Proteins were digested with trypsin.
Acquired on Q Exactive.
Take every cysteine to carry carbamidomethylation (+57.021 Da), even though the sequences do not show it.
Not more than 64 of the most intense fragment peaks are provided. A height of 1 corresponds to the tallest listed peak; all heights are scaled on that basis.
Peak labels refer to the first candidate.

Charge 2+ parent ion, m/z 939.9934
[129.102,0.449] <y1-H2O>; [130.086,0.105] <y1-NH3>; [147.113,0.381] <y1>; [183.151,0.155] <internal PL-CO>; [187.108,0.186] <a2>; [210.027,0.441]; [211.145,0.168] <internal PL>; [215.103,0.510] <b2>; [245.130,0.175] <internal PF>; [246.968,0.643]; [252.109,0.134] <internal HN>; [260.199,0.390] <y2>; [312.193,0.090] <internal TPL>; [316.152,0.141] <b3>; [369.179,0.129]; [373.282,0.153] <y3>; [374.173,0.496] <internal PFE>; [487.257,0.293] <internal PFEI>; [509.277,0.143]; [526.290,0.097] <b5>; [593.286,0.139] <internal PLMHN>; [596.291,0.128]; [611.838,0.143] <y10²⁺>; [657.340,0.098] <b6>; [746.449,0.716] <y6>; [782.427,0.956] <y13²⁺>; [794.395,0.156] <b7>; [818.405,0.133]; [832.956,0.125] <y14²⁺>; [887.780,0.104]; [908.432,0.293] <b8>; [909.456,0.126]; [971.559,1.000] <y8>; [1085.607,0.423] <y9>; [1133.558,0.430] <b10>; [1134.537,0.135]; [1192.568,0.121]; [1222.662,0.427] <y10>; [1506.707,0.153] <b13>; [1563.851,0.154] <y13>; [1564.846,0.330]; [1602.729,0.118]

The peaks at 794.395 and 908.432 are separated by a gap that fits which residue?
Gap: 114.037 | Match: asparagine (N) | Residue mass: 114.043

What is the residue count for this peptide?
Its length is 16 residues.

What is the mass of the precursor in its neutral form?
Using (m/z − 1.00728) × 2, the mass is 1877.972 Da.

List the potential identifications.
DVTPLMHNPQPFEILK (prob. 0.99)

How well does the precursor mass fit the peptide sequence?
Theory gives m/z 939.9928; the error is then +0.7 ppm.

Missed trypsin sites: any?
It has none.